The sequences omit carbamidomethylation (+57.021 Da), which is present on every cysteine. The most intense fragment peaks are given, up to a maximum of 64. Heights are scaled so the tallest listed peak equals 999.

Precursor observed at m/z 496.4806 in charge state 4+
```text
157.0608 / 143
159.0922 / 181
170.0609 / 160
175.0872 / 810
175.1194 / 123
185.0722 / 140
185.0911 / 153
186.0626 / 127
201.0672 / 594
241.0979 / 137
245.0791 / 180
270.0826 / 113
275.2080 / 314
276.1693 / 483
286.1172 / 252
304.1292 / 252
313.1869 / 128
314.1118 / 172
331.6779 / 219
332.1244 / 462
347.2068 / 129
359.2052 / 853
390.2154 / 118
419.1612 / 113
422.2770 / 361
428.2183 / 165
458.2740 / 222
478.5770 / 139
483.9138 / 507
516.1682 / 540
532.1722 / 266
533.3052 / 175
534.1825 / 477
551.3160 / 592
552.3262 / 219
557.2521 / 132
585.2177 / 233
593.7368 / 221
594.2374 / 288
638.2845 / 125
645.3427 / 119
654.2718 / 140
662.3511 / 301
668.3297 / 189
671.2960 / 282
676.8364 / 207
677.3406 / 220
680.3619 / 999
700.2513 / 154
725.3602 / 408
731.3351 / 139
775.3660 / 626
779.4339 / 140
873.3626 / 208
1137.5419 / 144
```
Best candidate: W[Oxidation]ESDPSKDENVEEFKK
Confidence: likely
Precursor neutral mass: 1981.893 Da
Peak assignments:
```text
157.0608 / 143 (?)
159.0922 / 181 (imm. W)
170.0609 / 160 (?)
175.0872 / 810 (a1)
175.1194 / 123 (?)
185.0722 / 140 (?)
185.0911 / 153 (int PS)
186.0626 / 127 (?)
201.0672 / 594 (?)
241.0979 / 137 (?)
245.0791 / 180 (int DE)
270.0826 / 113 (?)
275.2080 / 314 (y2)
276.1693 / 483 (int FK)
286.1172 / 252 (?)
304.1292 / 252 (a2)
313.1869 / 128 (int PSK)
314.1118 / 172 (b2-H2O)
331.6779 / 219 (y5-H2O^2)
332.1244 / 462 (b2)
347.2068 / 129 (?)
359.2052 / 853 (?)
390.2154 / 118 (y6^2)
419.1612 / 113 (b3)
422.2770 / 361 (y3)
428.2183 / 165 (?)
458.2740 / 222 (?)
478.5770 / 139 (?)
483.9138 / 507 (y12^3)
516.1682 / 540 (b4-H2O)
532.1722 / 266 (?)
533.3052 / 175 (y4-H2O)
534.1825 / 477 (b4)
551.3160 / 592 (y4)
552.3262 / 219 (?)
557.2521 / 132 (?)
585.2177 / 233 (?)
593.7368 / 221 (b10-H2O^2)
594.2374 / 288 (b10-NH3^2)
638.2845 / 125 (?)
645.3427 / 119 (?)
654.2718 / 140 (?)
662.3511 / 301 (y5-H2O)
668.3297 / 189 (y11-NH3^2)
671.2960 / 282 (int PSKDEN)
676.8364 / 207 (y11^2)
677.3406 / 220 (y11^2 M+1)
680.3619 / 999 (y5)
700.2513 / 154 (b6-H2O)
725.3602 / 408 (y12^2)
731.3351 / 139 (?)
775.3660 / 626 (?)
779.4339 / 140 (y6)
873.3626 / 208 (?)
1137.5419 / 144 (y9)
```

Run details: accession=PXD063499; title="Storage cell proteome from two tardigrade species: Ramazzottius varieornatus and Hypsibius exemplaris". Species listed for the study: Ramazzottius varieornatus and Hypsibius exemplaris. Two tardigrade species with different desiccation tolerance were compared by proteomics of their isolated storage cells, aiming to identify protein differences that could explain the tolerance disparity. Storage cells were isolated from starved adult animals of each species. Experimental condition: material: storage cells; treatment: starved 48 h. The proteins were cleaved with trypsin. The instrument was Orbitrap Exploris 480, and the fragmentation method was HCD.